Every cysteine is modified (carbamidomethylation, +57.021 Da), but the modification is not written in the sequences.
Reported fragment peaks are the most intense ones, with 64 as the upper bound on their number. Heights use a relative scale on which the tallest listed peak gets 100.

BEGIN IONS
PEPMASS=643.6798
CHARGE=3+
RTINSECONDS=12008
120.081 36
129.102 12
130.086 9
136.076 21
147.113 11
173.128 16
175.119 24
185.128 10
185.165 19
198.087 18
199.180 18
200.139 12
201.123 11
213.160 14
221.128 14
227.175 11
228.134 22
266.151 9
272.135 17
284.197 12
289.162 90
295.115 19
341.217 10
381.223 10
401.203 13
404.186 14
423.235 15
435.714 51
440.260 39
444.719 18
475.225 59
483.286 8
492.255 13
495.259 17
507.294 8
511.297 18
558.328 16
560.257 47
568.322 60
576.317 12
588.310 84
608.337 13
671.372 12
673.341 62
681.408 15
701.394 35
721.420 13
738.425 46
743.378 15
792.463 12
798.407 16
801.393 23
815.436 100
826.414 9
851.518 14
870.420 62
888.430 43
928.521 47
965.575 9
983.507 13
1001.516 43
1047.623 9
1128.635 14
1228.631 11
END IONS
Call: [+43.0058]-GGHPPAIQSLINLLADNR [secure, 99%]
Modifications: carbamylation on the N-terminus
Monoisotopic mass: 1928.0228 Da
Error: -2.7 ppm
From protein: Nuclear receptor coactivator 5 (NCOA5, Q9HCD5)
Organism: Homo sapiens
Residues whose order the peaks leave open: G1-H3, P4-A6
Peak assignments:
  175.119 y1
  289.162 y2
  404.186 y3
  475.225 y4
  588.310 y5
  701.394 y6
  815.436 y7
  928.521 y8
  1128.635 y10
  295.115 b3
  560.257 b6
  673.341 b7
  801.393 b8
  401.203 b8++
  888.430 b9
  444.719 b9++
  1001.516 b10
  1228.631 b12
  671.372 b13++
  272.135 y2-NH3
  798.407 y7-NH3
  870.420 b9-H2O
  435.714 b9-H2O++
  983.507 b10-H2O
  492.255 b10-H2O++
  173.128 internal-SL-CO
  185.128 internal-AI
  199.180 internal-LI-CO
  200.139 internal-IN-CO
  201.123 internal-SL
  227.175 internal-LI
  228.134 internal-IN
  266.151 internal-PPA
  341.217 internal-LIN
  507.294 internal-PPAIQ

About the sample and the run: The material is from Homo sapiens. Recorded for this sample: run type: fraction series; strain: HEK293; material: cells; dose: 250 µg peptide; fraction: 04. Digestion enzyme: trypsin. Fragmentation | HCD.